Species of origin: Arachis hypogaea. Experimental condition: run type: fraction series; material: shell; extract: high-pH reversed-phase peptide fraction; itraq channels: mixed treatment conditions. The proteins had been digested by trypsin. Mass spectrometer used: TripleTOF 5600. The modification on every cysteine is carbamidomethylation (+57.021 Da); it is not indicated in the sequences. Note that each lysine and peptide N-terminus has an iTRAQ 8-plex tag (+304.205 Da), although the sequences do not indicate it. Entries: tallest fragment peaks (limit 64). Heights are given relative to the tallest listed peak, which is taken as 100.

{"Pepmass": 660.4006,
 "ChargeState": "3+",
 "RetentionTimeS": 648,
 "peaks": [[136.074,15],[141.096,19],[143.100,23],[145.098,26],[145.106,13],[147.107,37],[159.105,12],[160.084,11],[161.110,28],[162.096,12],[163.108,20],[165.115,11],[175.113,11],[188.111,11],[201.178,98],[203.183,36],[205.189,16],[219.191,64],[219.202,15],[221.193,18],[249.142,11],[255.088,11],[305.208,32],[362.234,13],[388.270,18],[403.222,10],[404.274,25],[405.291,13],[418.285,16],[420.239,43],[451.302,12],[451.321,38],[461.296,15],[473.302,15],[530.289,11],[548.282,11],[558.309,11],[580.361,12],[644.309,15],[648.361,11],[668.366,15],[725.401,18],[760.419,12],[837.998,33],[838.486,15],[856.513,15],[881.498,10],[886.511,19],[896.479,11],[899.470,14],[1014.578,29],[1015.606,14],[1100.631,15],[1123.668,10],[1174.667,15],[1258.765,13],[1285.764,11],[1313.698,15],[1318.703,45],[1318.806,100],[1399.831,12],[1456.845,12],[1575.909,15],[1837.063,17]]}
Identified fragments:
ion	m/z
y1+ +K	451.321
y2+ +E	580.361
y4+ +YL	856.513
y8+	1575.909
b1+ +V	404.274
b2+ +G	461.296
b5+ +KET	1123.668
b7+ +YL	1399.831
y4-H2O+	838.486
y4-NH3++	420.239
imm Y	136.074
whole tag	305.208
Candidate peptides:
  VGKETYLEK - almost certain
Mods: only the fixed ones; Molecular formula: C69[13C]21H151N20[15N]3O25; Calculated mass: 1978.1867 Da; Mass error: -3.4 ppm; Explained intensity: 19%; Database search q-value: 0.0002; Observed mass: 1978.180 Da; Stretches of unproven order: K3-T5, Y6-L7